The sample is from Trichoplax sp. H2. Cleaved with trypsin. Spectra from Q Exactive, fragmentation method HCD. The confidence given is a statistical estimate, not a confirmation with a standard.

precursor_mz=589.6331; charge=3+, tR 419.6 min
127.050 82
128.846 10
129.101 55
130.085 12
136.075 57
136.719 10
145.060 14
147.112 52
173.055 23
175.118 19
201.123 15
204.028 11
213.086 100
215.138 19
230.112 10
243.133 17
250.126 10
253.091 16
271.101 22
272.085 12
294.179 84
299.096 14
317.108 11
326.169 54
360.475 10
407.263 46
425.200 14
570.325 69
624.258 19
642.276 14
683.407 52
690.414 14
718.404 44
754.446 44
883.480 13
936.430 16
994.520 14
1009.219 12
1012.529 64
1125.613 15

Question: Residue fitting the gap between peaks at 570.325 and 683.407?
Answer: That is a gap of 113.082, so it matches leucine or isoleucine (L/I) (residue mass 113.084).

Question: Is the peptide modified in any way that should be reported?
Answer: Modifications to report: none.

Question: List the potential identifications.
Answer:
1. GDGSPDIIEEALYLFK 99%

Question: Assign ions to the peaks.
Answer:
| m/z | ion |
|---|---|
| 147.112 | y1 |
| 294.179 | y2 |
| 407.263 | y3 |
| 570.325 | y4 |
| 683.407 | y5 |
| 754.446 | y6 |
| 883.480 | y7 |
| 1012.529 | y8 |
| 1125.613 | y9 |
| 173.055 | b2 |
| 317.108 | b4 |
| 642.276 | b7 |
| 129.101 | y1-H2O |
| 130.085 | y1-NH3 |
| 994.520 | y8-H2O |
| 299.096 | b4-H2O |
| 624.258 | b7-H2O |
| 145.060 | a2 |
| 213.086 | internal-PD |
| 215.138 | internal-IE-CO |
| 243.133 | internal-IE |
| 326.169 | internal-PDI |
| 136.075 | immonium Y |

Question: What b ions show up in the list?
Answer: b2, b4 and b7.